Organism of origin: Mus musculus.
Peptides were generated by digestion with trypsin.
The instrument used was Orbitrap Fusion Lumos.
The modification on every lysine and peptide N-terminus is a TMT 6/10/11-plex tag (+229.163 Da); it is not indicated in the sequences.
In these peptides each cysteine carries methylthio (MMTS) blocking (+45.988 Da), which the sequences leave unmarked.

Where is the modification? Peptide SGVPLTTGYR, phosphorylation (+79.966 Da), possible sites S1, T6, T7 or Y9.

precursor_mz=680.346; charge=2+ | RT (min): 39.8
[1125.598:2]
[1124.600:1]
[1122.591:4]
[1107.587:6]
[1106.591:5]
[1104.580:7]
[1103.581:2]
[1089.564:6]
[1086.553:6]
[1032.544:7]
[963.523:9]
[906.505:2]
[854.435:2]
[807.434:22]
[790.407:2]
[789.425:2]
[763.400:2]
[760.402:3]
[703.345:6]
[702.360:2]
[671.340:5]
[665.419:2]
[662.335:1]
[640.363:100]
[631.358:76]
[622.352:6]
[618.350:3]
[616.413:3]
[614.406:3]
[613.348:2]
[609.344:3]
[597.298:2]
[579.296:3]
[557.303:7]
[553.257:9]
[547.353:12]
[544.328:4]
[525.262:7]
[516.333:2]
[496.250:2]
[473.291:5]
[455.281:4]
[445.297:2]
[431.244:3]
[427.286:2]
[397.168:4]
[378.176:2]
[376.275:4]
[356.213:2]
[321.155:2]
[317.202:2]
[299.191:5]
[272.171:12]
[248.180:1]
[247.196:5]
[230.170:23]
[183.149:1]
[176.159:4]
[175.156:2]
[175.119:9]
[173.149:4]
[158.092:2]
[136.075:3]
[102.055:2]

Position of the modification: S1. Written out: S(ph)GVPLTTGYR. For b3 at 553.257, y7 at 807.434 and y9 at 963.523, S1 gives a match and placement on T6 gives none. S1 accounts for b3 at 553.257, y7 at 807.434 and y9 at 963.523, which T7 cannot do. Fits S1, not Y9: b3 at 553.257, y7 at 807.434 and y9 at 963.523.

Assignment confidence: secure, 99%
Interpreted peaks: y1 at 175.119 | y4 at 496.250 | y5 at 597.298 | y7 at 807.434 | y8 at 906.505 | y9 at 963.523 | b1 at 397.168 | b3 at 553.257 | b5 at 763.400 | y1-NH3 at 158.092 | y2-NH3 at 321.155 | y3-NH3 at 378.176 | y7-H2O at 789.425 | y7-NH3 at 790.407 | b2-H3PO4 at 356.213 | b3-H3PO4 at 455.281 | b5-H3PO4 at 665.419 | a3 at 525.262 | prec-H3PO4^2 at 631.358 | prec-H2O^2 at 671.340 | Y immonium at 136.075 | tag ion at 230.170